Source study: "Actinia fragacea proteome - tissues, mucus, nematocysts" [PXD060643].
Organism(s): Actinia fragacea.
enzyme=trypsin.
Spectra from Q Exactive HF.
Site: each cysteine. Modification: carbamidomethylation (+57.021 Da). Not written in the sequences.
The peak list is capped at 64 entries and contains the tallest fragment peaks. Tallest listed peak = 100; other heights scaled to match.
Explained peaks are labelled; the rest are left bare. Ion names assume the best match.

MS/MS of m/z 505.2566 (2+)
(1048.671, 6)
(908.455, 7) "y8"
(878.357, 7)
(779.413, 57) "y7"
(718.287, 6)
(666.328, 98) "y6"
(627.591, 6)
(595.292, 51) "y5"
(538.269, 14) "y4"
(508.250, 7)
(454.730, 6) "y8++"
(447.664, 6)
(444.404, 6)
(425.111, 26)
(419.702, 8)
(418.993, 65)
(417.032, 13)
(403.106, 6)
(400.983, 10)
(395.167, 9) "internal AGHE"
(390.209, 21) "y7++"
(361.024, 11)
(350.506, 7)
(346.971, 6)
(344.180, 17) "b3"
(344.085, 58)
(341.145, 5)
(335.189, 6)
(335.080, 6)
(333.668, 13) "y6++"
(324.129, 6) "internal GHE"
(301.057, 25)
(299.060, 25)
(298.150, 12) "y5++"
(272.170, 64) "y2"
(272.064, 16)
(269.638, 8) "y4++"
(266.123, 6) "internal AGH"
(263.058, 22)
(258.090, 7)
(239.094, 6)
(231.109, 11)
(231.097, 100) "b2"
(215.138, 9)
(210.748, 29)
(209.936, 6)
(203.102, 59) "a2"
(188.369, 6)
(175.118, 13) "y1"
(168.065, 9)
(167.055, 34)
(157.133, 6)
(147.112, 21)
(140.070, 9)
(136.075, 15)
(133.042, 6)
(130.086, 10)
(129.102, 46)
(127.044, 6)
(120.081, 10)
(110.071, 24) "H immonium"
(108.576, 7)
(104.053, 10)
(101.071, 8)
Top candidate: TEIAGHEPR
Confidence: secure, 99%
Monoisotopic mass: 1008.4989 Da | Mass error: -0.2 ppm | Intensity explained: 48% | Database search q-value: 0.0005 | Specificity: one end was not made by the enzyme | Order not shown by the fragments: H6-E7